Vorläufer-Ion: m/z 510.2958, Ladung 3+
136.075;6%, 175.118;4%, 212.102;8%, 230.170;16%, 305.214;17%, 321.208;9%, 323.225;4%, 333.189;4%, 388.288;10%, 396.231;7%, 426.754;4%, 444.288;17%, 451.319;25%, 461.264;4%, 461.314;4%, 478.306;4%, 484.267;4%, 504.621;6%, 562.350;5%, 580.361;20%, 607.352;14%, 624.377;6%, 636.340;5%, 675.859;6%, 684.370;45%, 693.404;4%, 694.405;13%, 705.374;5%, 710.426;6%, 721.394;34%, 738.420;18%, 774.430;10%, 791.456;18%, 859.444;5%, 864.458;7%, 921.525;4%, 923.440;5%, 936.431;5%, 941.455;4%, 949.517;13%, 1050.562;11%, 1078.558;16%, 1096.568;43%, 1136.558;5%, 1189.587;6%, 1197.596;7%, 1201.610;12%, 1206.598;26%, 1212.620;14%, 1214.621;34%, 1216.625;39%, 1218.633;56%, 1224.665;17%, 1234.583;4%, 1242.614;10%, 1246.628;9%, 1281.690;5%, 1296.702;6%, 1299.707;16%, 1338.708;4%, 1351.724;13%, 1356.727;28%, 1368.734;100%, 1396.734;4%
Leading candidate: [TMTpro]-RYNPNEK[TMTpro] (almost certain)
Modified residues: a TMTpro tag on the N-terminus and a TMTpro tag on K7
Formula: C55[13C]14H111N15[15N]4O19
Theoretical neutral mass: 1527.8655 Da
Mass error: +0.1 ppm
Explained intensity: 28%
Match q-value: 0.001
Precursor neutral mass: 1527.866 Da
Ion assignments: 721.394 = b3-NH3+, 451.319 = y1+, 580.361 = y2+, 791.456 = y4+, 738.420 = b3+, 305.214 = whole tag, 1078.558 = b6+, 607.352 = b2-NH3+, 949.517 = b5+, 694.405 = y3+, 1050.562 = a6+, 774.430 = y4-NH3+, 396.231 = y4++, 624.377 = b2+, 136.075 = Y immonium, 710.426 = a3+, 504.621 = parent-NH3+++, 562.350 = y2-H2O+, 921.525 = a5+, 461.314 = b1+

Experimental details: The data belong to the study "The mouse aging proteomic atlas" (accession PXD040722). The sample under study is from Mus musculus. Conditions of this sample: strain: C57BL/6J; genotype: wild type; mixed in run: ages 6, 15, 24 and 30 months. Proteolysis was carried out with trypsin. The experiment used Orbitrap Fusion Lumos as its mass spectrometer.